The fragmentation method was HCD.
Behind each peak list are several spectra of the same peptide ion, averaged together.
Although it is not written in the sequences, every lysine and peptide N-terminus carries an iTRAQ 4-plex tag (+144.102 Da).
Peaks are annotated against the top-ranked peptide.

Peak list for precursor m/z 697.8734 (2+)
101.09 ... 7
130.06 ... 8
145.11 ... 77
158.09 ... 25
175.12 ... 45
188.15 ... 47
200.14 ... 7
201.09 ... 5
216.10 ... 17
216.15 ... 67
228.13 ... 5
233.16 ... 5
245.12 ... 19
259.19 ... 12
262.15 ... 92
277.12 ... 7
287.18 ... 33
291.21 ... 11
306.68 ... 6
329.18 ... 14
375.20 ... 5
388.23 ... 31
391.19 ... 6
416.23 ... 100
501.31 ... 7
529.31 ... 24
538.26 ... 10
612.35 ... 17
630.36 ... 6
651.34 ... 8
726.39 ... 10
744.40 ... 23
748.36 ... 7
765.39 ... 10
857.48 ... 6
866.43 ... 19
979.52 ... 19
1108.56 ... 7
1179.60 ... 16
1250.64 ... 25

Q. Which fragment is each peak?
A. tag ion (145.11), y1-NH3 (158.09), y1 (175.12), a1 (188.15), int(NL-CO) (200.14), int(AE) (201.09), int(TN) (216.10), b1 (216.15), int(NL) (228.13), y2-NH3 (245.12), a2 (259.19), y2 (262.15), int(FE) (277.12), b2 (287.18), int(LTN) (329.18), int(NLF) (375.20), a3 (388.23), y3 (391.19), b3 (416.23), a4 (501.31), b4 (529.31), y4 (538.26), b5-H2O (612.35), b5 (630.36), y5 (651.34), b6-H2O (726.39), b6 (744.40), y6-NH3 (748.36), y6 (765.39), b7 (857.48), y7 (866.43), y8 (979.52), y9 (1108.56), y10 (1179.60)

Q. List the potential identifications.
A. AAELTNLFESR (confidence 99%)

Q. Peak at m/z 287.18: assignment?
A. At m/z 287.18: b2, corresponding to the first 2 residues (AA), charge 1+.

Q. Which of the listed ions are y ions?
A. y1, y2, y3, y4, y5, y6, y7, y8, y9 and y10.